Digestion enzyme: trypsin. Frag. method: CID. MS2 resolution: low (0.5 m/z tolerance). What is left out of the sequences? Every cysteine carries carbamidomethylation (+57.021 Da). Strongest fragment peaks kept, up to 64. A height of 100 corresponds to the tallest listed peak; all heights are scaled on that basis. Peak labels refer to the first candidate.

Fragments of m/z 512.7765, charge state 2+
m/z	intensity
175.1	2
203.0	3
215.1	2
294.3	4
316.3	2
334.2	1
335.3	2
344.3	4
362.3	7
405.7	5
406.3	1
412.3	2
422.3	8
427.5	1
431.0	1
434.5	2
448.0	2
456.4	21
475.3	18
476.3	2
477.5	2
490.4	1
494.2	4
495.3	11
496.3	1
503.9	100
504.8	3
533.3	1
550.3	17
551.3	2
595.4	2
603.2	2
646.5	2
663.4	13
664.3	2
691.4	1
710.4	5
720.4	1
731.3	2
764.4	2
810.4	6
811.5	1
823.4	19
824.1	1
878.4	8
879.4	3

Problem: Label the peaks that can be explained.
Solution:
m/z 215.1: b2
m/z 294.3: y2
m/z 344.3: b3-H2O
m/z 362.3: b3
m/z 405.7: y6²⁺
m/z 422.3: y3
m/z 456.4: y7²⁺
m/z 475.3: b4
m/z 476.3: b4+i
m/z 503.9: prec-H2O²⁺
m/z 550.3: y4
m/z 551.3: y4+i
m/z 663.4: y5
m/z 664.3: y5+i
m/z 731.3: b6
m/z 810.4: y6
m/z 811.5: y6+i
m/z 878.4: b7
m/z 879.4: b7+i

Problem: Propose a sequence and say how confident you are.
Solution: [+42.0106]-ATFIQQFK (confident, 99%)

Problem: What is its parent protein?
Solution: ATP-binding cassette sub-family A member 5 (CGI_10018629, K1S066), residues 2 to 9; the same sequence is also encoded elsewhere (other genes: 1).